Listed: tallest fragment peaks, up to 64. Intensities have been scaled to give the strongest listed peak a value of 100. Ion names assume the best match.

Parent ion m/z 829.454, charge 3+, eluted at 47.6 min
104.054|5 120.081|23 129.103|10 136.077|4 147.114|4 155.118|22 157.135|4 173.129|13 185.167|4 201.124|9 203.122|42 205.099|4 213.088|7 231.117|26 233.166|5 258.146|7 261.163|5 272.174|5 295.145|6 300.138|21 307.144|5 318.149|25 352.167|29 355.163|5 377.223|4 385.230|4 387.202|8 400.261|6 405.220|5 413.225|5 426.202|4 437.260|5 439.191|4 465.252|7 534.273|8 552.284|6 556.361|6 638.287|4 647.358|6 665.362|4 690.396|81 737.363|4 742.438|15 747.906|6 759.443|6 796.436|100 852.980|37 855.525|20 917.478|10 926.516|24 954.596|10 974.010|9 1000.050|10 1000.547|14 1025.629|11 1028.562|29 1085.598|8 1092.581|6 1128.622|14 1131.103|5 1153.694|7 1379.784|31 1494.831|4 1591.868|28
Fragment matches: y1 +K = 147.114; y4 +GPV = 400.261; y5 +R = 556.361; y6 +W = 742.438; y7 +I = 855.525; y8 +V = 954.596; y9 +A = 1025.629; y10 +Q = 1153.694; y12 +PE = 1379.784; y12++ = 690.396; y13 +D = 1494.831; y13++ = 747.906; y14 +P = 1591.868; y14++ = 796.436; y15++ +L = 852.980; y16++ +F = 926.516; y17++ +F = 1000.050; y18++ +G = 1028.562; y20++ +SL = 1128.622; b2 +VM = 231.117; b3 +S = 318.149; y1-H2O = 129.103; b3-H2O = 300.138; b4-H2O = 413.225; a2 = 203.122; internal SL-CO = 173.129; internal SL = 201.124; internal GF = 205.099; internal PD = 213.088; internal FL-CO = 233.166; internal SLG = 258.146; internal FL = 261.163; internal FF = 295.145; internal GFF = 352.167; internal PEQ = 355.163; internal PEQA = 426.202; internal LGFF = 465.252; imm M = 104.054; imm F = 120.081; y17++ isotope = 1000.547
Proposed sequence: VMSLGFFLPDPEQAVIWRGPVK
Probability: 0.99
Formula: C118H180N28O29S
Monoisotopic mass: 2485.3192 Da
Explained intensity: 83%
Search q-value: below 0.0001
Protein's organism: Nitratidesulfovibrio vulgaris
Precursor neutral mass: 2485.340 Da
Stretches of unproven order: V1-M2, P11-E12, G19-V21

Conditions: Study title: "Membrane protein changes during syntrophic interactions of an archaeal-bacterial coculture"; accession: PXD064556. The study's record names Nitratidesulfovibrio vulgaris str. Hildenborough and Methanococcus maripaludis S2. Conditions of this sample: material: whole cells; medium: CCMA medium, anaerobic, 37 °C; time: stationary phase. Proteins were digested with trypsin. Fragmentation was carried out by HCD, with Orbitrap Exploris 480 as the instrument.